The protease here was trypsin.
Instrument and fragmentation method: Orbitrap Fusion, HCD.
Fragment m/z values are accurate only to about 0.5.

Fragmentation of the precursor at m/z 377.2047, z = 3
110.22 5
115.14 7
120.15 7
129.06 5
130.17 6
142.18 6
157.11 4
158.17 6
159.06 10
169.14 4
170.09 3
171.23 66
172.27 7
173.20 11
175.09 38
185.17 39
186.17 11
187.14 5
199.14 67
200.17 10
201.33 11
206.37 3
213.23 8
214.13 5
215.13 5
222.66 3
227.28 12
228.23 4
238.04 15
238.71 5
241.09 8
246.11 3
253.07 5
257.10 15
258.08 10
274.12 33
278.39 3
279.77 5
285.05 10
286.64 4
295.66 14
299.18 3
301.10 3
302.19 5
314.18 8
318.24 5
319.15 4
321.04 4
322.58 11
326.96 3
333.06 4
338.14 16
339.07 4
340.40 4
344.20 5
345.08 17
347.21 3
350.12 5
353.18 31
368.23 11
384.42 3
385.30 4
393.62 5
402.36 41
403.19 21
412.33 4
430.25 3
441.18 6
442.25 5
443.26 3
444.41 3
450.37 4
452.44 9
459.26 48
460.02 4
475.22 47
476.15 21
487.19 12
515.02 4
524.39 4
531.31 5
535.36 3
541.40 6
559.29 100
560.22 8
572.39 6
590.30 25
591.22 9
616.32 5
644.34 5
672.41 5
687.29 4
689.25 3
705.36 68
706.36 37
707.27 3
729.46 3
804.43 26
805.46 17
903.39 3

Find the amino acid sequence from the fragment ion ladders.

The precursor sits at m/z 377.2047 with charge 3+, so the neutral mass is 1128.592 Da.

y series, C-terminal residue first, counted from water plus a proton (19.018):
y1 175.09: +156.07 = R
y2 338.14: +163.05 = Y
y3 475.22: +137.08 = H
y4 590.30: +115.08 = D
y5 705.36: +115.06 = D
y6 804.43: +99.07 = V
y7 903.39: +98.96 = V
MH+ exceeds the last y ion by 226.21, corresponding to a gap (could be E + P, or L/I + L/I, in either order)

Result: <gap 226.21>VVDDHYR, incomplete where a mass is shown.

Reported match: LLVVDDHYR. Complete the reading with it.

LL weighs 226.168, for the gap of 226.21.
Its calculated mass is 1128.593 Da, and the precursor gives 1128.592.

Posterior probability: 0.99
Peak identities: y1-H2O = 157.11; y1 = 175.09; a2 = 199.14; b4^2 = 213.23; b2 = 227.28; y4^2 = 295.66; y2 = 338.14; y5^2 = 353.18; y7^2 = 452.44; y3 = 475.22; y4 = 590.30; y4 iso1 = 591.22; y5 = 705.36; y5 iso1 = 706.36; y6 = 804.43; y6 iso1 = 805.46; y7 = 903.39